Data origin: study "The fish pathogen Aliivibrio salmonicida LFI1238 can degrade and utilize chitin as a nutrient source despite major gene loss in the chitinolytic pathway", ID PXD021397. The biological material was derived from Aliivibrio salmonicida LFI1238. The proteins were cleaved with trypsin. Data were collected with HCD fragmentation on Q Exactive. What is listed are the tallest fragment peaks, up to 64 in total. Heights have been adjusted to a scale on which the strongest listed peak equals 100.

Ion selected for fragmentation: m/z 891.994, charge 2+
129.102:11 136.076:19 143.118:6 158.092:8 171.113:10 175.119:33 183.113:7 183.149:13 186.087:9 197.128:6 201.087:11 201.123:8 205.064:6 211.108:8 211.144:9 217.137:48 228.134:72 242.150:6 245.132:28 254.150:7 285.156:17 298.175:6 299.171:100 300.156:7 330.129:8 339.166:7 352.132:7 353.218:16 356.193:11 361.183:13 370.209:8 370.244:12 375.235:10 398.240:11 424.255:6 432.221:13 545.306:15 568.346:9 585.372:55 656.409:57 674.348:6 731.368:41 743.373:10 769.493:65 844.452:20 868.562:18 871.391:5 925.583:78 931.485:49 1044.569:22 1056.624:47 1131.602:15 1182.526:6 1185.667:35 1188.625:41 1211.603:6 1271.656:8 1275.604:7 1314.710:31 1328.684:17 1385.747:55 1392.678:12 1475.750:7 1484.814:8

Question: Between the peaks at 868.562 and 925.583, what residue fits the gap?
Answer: gap=57.021; residue=glycine (G); residue mass=57.021

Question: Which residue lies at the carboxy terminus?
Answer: Arginine (R).

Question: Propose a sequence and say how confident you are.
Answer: LNAVAEEMGVIAPISLR
ID confidence: 99%
Lower-ranked matches: none

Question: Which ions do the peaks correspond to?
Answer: internal AV-28 143.118, y1-17 158.092, internal AV 171.113, y1 175.119, internal IS-18 183.113, internal PI-28 183.149, internal NA 186.087, internal AE 201.087, internal IS 201.123, b2-17 211.108, internal PI 211.144, b2 228.134, internal AVA 242.150, internal NAV 285.156, internal PIS 298.175, b3 299.171, internal VAE 300.156, internal AEE 330.129, internal NAVA 356.193, a4 370.244, y3 375.235, b4 398.240, y5-17 568.346, y5 585.372, y6 656.409, y7 769.493, y8 868.562, y9 925.583, y10 1056.624, y11 1185.667, y12 1314.710, y13 1385.747, y14 1484.814
Further peaks fit a co-eluting peptide: MLFGM[+15.9949]GSLSLGELAGER (2+, m/z 892.44): b2 245.132, y3 361.183, y4 432.221, y5 545.306, y6 674.348, y7 731.368, y8 844.452, y9 931.485, y10 1044.569, y11 1131.602, y12 1188.625, y14 1392.678